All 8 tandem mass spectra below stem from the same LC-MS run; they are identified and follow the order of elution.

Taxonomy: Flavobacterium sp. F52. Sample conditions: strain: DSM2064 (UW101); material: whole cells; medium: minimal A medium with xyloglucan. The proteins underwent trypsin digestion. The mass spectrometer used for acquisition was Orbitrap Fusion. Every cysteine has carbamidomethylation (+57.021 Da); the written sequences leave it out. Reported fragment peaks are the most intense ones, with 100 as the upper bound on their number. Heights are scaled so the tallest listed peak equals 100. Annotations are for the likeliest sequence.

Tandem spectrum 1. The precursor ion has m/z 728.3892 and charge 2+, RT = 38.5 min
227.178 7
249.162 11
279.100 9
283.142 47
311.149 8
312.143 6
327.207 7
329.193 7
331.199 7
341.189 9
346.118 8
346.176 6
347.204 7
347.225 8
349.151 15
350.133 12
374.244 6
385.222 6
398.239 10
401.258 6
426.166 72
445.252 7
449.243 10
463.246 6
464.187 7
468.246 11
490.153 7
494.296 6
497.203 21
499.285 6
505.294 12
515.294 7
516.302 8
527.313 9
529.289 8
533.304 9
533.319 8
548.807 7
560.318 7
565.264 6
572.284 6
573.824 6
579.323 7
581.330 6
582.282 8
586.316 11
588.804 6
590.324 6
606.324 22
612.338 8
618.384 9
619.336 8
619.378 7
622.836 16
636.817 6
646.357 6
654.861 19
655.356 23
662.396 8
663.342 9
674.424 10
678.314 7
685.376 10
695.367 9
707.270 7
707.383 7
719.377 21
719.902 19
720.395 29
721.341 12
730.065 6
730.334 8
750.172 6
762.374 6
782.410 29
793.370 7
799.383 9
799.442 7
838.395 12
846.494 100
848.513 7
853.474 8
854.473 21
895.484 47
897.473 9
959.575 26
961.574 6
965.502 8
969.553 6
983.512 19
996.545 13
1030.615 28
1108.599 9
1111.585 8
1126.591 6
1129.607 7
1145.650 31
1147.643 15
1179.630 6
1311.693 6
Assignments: a2 at 249.16, y4 at 468.25, y5 at 581.33, y11 2+ at 590.32, y12-NH3 2+ at 663.34, y6 at 695.37, precursor-H2O 2+ at 719.38, y7 at 782.41, y8 at 895.48, y10 at 1108.60, y11 at 1179.63
Candidate: LYANVLSNLAYSK - strong

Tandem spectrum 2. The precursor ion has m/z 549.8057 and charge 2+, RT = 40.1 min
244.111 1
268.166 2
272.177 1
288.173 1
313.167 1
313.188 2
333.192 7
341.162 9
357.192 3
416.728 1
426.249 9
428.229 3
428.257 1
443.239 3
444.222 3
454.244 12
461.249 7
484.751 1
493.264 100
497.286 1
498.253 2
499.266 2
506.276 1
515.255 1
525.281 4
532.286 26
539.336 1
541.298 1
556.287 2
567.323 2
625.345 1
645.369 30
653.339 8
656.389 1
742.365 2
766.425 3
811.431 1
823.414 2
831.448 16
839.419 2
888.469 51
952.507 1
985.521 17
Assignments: b3 at 268.17, IAQ internal at 313.19, y2 at 333.19, PGW internal at 341.16, GWI internal at 357.19, a4 at 426.25, GWIA internal at 428.23, y3-H2O at 443.24, y3-NH3 at 444.22, b4 at 454.24, y3 at 461.25, y8-NH3 2+ at 484.75, y8 2+ at 493.26, WIAQ internal at 499.27, y4-NH3 at 515.26, PGWIA internal at 525.28, y4 at 532.29, a5 at 539.34, precursor-NH3 2+ at 541.30, b5 at 567.32, y5 at 645.37, PGWIAQ internal at 653.34, b7 at 766.43, y6 at 831.45, y7 at 888.47, b8 at 952.51, y8 at 985.52
Candidate: LPGWIAQWK - very strong

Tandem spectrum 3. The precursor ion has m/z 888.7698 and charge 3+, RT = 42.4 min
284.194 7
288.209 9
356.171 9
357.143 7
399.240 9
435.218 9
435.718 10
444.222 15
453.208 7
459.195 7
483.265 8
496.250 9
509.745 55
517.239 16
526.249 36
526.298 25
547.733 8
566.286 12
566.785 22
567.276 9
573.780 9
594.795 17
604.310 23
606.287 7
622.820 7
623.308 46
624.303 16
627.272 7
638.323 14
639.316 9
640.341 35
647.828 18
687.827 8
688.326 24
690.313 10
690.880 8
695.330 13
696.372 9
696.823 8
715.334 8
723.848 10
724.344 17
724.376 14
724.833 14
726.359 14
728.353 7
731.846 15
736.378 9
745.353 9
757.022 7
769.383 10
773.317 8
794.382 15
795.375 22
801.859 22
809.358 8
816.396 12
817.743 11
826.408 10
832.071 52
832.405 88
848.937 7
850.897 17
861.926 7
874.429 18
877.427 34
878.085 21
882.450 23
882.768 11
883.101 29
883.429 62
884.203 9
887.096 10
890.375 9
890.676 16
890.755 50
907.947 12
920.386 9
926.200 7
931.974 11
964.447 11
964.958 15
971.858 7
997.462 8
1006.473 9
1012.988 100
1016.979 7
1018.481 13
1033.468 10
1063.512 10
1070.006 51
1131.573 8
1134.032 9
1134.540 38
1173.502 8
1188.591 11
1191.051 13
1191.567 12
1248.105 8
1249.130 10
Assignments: b3 at 284.19, b5 at 526.30, y10 2+ at 547.73, b6-NH3 at 623.31, b6 at 640.34, y22 3+ at 832.07, y22 3+ M+1 at 832.41, y15 2+ at 850.90, precursor-H2O 3+ at 882.77, precursor-NH3 3+ at 883.10, precursor-NH3 3+ M+1 at 883.43, y17 2+ at 964.45, y18 2+ at 1012.99, y19 2+ at 1070.01, y20 2+ at 1134.03, y21 2+ at 1191.05
Candidate: AVLNQNPNLVFNFVSGFHTDSSEK - strong

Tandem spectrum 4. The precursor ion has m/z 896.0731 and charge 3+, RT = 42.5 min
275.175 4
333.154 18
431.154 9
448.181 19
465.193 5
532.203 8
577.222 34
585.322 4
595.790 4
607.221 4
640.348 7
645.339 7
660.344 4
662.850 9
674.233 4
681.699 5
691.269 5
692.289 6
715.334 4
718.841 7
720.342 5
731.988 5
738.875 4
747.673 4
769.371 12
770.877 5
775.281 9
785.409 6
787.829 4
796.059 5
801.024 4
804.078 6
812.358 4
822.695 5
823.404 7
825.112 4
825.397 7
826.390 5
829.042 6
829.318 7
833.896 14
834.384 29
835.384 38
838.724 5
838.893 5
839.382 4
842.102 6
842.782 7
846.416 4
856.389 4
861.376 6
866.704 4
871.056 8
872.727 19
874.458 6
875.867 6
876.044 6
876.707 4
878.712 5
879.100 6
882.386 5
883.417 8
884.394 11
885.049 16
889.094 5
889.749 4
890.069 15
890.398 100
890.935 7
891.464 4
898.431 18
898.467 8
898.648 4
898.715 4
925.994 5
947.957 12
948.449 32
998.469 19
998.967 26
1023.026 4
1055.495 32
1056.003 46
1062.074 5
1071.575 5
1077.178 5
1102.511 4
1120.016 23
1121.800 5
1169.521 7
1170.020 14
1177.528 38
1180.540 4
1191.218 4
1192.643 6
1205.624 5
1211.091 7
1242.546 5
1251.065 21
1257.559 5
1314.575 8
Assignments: y3 at 275.18, b3 at 333.15, b4-NH3 at 431.15, b4 at 448.18, ETSF internal at 465.19, b5 at 577.22, y6 at 660.34, b6-NH3 at 674.23, b6 at 691.27, y12 2+ at 718.84, y13 2+ at 769.37, b7-NH3 at 775.28, y7 at 823.40, y14 2+ at 833.90, b15 2+ at 875.87, precursor-H2O 3+ at 890.07, precursor-NH3 3+ at 890.40, y16 2+ at 947.96, y17 2+ at 998.47, y17 2+ M+1 at 998.97, y18 2+ at 1055.50, y18 2+ M+1 at 1056.00, y19 2+ at 1120.02, y20 2+ at 1177.53, y21-NH3 2+ at 1242.55, y21 2+ at 1251.07
Candidate: ANFDENTDLETSFEHLYWQAAGK - very strong

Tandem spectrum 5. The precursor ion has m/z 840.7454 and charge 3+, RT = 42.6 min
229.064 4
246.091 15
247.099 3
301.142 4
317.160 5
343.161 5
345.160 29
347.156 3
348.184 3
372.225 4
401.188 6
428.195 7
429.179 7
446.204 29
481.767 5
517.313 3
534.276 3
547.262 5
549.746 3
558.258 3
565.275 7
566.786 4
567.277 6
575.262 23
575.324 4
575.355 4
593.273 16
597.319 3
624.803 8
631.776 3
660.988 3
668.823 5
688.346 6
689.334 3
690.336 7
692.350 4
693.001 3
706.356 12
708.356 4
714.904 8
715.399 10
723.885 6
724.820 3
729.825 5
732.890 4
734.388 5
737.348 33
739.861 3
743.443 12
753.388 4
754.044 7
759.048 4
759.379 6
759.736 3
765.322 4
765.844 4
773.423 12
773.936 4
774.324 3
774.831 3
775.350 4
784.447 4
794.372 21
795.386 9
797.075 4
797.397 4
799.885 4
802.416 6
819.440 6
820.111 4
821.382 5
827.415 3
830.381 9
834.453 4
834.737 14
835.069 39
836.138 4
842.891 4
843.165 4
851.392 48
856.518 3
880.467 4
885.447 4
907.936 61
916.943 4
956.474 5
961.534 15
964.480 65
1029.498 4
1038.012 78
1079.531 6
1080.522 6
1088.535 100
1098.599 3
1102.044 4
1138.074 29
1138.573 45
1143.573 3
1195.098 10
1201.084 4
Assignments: b2-NH3 at 229.06, b2 at 246.09, a3 at 317.16, b3 at 345.16, b4-H2O at 428.20, b4-NH3 at 429.18, b4 at 446.20, y4 at 517.31, y9-NH3 2+ at 547.26, a5 at 565.28, b5-H2O at 575.26, b5 at 593.27, b6-H2O at 688.35, b6-NH3 at 689.33, b6 at 706.36, y12 2+ at 737.35, y19 3+ at 759.05, y19 3+ M+1 at 759.38, y13 2+ at 794.37, b7-NH3 at 802.42, b7 at 819.44, precursor-H2O 3+ at 834.74, precursor-NH3 3+ at 835.07, y14-NH3 2+ at 842.89, y14 2+ at 851.39, y15 2+ at 907.94, y16 2+ at 964.48, y17 2+ at 1038.01, y18-H2O 2+ at 1079.53, y18 2+ at 1088.54, y19 2+ at 1138.07, y19 2+ M+1 at 1138.57, y20 2+ at 1195.10
Candidate: MNVTFLLNNPEHTETFDALWK - very strong

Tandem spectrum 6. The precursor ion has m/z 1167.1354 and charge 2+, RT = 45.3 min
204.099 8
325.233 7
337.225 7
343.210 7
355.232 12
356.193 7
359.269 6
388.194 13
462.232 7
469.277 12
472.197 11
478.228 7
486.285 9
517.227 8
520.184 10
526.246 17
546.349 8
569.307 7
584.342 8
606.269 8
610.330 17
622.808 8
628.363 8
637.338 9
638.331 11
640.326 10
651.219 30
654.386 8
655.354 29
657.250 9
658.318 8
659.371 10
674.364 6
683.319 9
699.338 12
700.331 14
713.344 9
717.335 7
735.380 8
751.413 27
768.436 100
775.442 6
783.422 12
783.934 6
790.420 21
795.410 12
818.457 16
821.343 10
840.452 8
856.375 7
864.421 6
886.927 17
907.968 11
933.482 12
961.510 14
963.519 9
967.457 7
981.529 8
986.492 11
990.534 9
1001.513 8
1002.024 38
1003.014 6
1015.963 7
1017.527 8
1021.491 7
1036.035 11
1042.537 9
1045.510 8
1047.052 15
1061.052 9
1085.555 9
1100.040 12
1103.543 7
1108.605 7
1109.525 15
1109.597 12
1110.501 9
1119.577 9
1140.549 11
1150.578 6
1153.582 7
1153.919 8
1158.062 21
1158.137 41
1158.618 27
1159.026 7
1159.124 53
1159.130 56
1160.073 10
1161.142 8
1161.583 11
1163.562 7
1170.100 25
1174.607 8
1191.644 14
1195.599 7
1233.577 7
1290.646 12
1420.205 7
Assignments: b3-H2O at 337.23, b3 at 355.23, y3 at 359.27, b5 at 469.28, b6-H2O at 637.34, b6-NH3 at 638.33, b6 at 655.35, b7-NH3 at 751.41, b7 at 768.44, y13 2+ at 783.42, y16 2+ at 961.51, precursor-H2O 2+ at 1158.14, precursor-NH3 2+ at 1158.62, precursor-NH3 2+ M+1 at 1159.12
Candidate: QLLGGWLPQNPQIVEDWIVK - strong

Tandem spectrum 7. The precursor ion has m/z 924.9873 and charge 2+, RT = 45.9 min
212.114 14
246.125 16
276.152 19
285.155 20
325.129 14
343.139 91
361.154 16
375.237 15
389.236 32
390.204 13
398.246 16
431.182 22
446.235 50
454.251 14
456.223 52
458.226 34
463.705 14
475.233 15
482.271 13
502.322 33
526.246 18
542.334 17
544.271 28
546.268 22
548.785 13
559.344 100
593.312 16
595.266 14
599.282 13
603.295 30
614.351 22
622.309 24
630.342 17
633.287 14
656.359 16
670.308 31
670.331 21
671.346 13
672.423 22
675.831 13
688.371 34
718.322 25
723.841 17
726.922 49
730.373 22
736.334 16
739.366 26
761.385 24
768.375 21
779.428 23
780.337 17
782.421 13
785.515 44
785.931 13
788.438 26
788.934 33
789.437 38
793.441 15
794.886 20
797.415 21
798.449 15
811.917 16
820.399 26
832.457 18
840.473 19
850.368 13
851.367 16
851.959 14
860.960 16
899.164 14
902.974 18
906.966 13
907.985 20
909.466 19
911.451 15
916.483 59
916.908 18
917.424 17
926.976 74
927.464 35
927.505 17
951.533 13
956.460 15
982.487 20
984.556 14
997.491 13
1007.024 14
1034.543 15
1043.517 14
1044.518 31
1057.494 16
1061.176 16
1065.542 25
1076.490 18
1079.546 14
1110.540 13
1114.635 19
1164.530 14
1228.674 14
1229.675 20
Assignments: a2 at 246.13, y2 at 276.15, b3-H2O at 343.14, b3 at 361.15, y3 at 389.24, b4-H2O at 456.22, y4 at 502.32, y5 at 559.34, b5-H2O at 603.30, y6 at 672.42, y12 2+ at 688.37, b6-NH3 at 718.32, y14-H2O 2+ at 779.43, y7 at 785.52, y14 2+ at 788.44, y14 2+ M+1 at 788.93, y14 2+ M+2 at 789.44, b7 at 850.37, precursor-NH3 2+ at 916.48, y10 at 1114.64, y11 at 1228.67, y11 M+1 at 1229.68
Candidate: WSSIFNDDVLIGLIEK - very strong

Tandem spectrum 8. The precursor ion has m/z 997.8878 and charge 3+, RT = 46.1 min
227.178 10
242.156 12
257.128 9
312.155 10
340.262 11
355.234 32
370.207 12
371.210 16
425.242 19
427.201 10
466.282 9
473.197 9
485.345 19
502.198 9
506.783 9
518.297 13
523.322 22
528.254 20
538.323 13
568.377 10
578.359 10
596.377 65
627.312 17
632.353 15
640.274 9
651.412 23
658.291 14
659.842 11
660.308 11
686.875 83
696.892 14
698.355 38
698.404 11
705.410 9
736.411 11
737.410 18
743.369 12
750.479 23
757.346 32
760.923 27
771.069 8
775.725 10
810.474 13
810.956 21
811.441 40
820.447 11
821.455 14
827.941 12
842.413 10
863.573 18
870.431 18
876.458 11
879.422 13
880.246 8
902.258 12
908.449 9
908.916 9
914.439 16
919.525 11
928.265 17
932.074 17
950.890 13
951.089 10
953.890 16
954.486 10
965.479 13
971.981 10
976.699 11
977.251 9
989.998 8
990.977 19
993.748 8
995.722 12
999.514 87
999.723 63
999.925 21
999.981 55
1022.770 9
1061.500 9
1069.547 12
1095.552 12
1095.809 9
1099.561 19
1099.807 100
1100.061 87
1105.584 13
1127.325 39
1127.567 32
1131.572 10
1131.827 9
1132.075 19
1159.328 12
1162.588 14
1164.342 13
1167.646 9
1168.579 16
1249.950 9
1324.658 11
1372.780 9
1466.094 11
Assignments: b5-H2O at 640.27, b5 at 658.29, y14 2+ at 686.88, b12 2+ at 696.89, y15 2+ at 736.41, b6 at 757.35, b13 2+ at 760.92, b14 2+ at 810.47, y8 at 820.45, b7 at 870.43, y9 at 919.53, y11 at 1105.58
Candidate: DLQDWVIKPALLQVPGIADVTTFGGPLK - strong